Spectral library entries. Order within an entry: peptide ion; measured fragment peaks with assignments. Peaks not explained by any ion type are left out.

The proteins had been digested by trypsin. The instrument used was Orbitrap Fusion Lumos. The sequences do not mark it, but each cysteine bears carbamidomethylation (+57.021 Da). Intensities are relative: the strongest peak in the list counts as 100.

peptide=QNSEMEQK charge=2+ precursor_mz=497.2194
101.070	30	a1
102.055	14	imm E
104.053	8	imm M
129.102	61	y1-H2O
130.086	25	y1-NH3
147.112	61	y1
189.086	10	internal-SE-CO
199.071	22	internal-SE-H2O
217.081	19	internal-SE
225.098	20	b2-H2O
226.080	39	b2-NH3
257.162	31	y2-H2O
258.144	66	y2-NH3
261.091	9	internal-EM
275.172	57	y2
313.114	26	b3-NH3
376.171	10	y6 2+
386.202	39	y3-H2O
404.214	24	y3
441.176	21	b4-H2O
442.162	23	b4-NH3
462.163	11	internal-NSEM
518.231	10	y4-NH3
535.252	100	y4
572.214	20	b5-H2O
646.284	20	y5-H2O
664.304	18	y5
701.252	34	b6-H2O
733.308	11	y6-H2O
751.331	70	y6
829.311	13	b7-H2O
865.373	20	y7
Conf.: 0.99

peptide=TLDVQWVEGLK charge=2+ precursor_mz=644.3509
101.071	7	imm Q
129.102	4	y1-H2O
147.113	6	y1
187.106	7	internal-DV-CO
187.144	100	a2
197.127	4	b2-H2O
200.139	4	internal-VQ-CO
201.123	5	internal-LD-CO
215.103	3	internal-DV
215.138	19	b2
228.134	5	internal-VQ
229.118	5	internal-LD
317.219	8	y3
330.165	30	b3
343.161	11	internal-DVQ
414.214	4	internal-VQW
428.251	5	y4-H2O
429.241	3	b4
446.260	19	y4
529.242	4	internal-DVQW
545.329	11	y5
731.406	27	y6
842.445	11	b7
859.471	14	y7
958.540	7	y8
1073.562	54	y9
Conf.: 0.99